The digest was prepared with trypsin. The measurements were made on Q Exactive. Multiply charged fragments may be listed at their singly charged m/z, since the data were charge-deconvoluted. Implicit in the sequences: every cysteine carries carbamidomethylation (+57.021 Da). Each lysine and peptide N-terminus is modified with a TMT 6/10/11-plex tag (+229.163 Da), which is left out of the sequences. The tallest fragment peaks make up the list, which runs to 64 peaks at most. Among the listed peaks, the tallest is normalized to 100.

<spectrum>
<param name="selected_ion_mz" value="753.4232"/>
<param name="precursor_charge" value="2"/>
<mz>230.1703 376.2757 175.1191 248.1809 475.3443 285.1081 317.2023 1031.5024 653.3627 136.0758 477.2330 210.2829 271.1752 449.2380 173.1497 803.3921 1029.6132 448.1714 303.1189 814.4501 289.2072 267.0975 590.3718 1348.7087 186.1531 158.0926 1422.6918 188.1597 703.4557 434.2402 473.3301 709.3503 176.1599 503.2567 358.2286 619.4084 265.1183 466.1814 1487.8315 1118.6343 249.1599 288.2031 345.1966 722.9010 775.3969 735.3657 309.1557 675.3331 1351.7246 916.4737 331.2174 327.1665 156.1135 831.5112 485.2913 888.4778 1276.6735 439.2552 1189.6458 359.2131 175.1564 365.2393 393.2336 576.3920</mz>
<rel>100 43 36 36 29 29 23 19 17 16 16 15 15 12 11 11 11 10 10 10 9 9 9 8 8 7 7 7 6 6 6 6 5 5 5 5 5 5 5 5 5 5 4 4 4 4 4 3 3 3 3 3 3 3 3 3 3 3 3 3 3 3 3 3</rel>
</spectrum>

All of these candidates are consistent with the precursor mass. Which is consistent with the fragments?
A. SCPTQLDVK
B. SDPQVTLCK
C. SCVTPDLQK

Candidate A. Matching the b and y ions to the spectrum gives 13 for A, 3 for B and 5 for C.

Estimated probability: 99%
Interpreted peaks:
m/z 230.1703: cleaved tag
m/z 289.2072: a1+
m/z 309.1557: internal PTQ-H2O
m/z 317.2023: b1+
m/z 327.1665: internal PTQ
m/z 376.2757: y1+
m/z 449.2380: a2+
m/z 475.3443: y2+
m/z 477.2330: b2+
m/z 590.3718: y3+
m/z 675.3331: b4+
m/z 703.4557: y4+
m/z 775.3969: a5+
m/z 803.3921: b5+
m/z 831.5112: y5+
m/z 888.4778: a6+
m/z 916.4737: b6+
m/z 1029.6132: y7+
m/z 1031.5024: b7+
m/z 1189.6458: y8+